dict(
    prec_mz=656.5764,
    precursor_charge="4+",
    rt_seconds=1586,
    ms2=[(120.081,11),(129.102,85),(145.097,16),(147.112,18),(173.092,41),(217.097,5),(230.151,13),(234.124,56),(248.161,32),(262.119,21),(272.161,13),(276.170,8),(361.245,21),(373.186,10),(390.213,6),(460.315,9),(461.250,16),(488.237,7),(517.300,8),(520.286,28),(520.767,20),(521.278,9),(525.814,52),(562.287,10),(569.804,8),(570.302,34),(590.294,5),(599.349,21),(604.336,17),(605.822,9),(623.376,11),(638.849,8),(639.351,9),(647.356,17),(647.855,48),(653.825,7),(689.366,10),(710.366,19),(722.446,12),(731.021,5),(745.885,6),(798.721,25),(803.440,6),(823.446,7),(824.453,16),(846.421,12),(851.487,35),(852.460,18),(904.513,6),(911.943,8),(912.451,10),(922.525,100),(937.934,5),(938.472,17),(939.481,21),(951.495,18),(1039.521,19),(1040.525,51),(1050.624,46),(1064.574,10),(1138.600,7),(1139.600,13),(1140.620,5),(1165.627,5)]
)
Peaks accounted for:
m/z 520.286: y4+
m/z 653.825: y11++
m/z 710.366: y12++
m/z 745.885: y13++
m/z 846.421: y15++
m/z 911.943: y16++
m/z 798.721: y21+++
m/z 230.151: b2+
m/z 120.081: imm(F)
m/z 912.451: y16++ iso1
Sequence: TKADQEKMSNALGRLSEEDPTFR
Estimated confidence: 90%
Elemental formula: C109H179N33O40S | Error: +2.2 ppm | Backbone bonds with an ion: 7 of 22 | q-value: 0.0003 | Protein's organism: Akkermansia muciniphila | Precursor neutral mass: 2622.276 Da
Likely co-fragmented peptide: NFKAEVYVLTK (2+, m/z 656.37): y1+ 147.112, y2+ 248.161, b2+ 262.119, y3+ 361.245, b3+ 390.213, y4+ 460.315, b4+ 461.250, b5+ 590.294, y5+ 623.376, b6+ 689.366, y6+ 722.446, y7+ 851.487, y8+ 922.525, b8+ 951.495, y9+ 1050.624, b9+ 1064.574, b10+ 1165.627

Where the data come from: Source species: Akkermansia muciniphila ATCC BAA-835. Sample conditions: strain: MucT (ATCC BAA-835); material: cells; medium: basal medium; treatment: vehicle control; time: 21 h. Protease used: trypsin. Acquisition details: instrument Orbitrap Exploris 480, fragmentation HCD.